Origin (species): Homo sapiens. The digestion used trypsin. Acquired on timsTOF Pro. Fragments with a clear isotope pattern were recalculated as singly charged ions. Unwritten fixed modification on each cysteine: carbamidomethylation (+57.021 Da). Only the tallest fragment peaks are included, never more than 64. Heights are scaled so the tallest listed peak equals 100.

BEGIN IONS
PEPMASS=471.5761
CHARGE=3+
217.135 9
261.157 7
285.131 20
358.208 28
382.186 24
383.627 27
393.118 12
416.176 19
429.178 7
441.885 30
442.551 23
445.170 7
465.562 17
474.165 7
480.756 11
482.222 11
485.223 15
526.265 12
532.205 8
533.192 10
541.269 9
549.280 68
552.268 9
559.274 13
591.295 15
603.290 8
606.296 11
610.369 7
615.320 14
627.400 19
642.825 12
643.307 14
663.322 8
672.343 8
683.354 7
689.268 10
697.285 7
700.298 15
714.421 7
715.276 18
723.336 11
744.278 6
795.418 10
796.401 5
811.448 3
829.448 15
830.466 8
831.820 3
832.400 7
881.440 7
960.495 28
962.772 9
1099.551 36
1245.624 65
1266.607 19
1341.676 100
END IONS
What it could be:
1) APFHMDSLRPNK	almost certain, 99%
Formula: C62H97N19O17S | Calculated monoisotopic mass: 1411.7031 Da | Error: +2.4 ppm | Bond coverage: 9 of 11 | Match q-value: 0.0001 | Protein match: E3 ubiquitin-protein ligase TRIM38 (TRIM38, O00635) | Protein positions: 64-75 | Species: Homo sapiens | Observed mass: 1411.706 Da
Ions assigned: 261.16 y2, 358.21 y3, 382.19 int PFH, 416.18 int FHM, 480.76 y8++, 549.28 y9++, 610.37 y5-NH3, 627.40 y5, 714.42 y6, 811.45 y7-H2O, 829.45 y7, 960.50 y8, 1266.61 b11, 1341.68 y11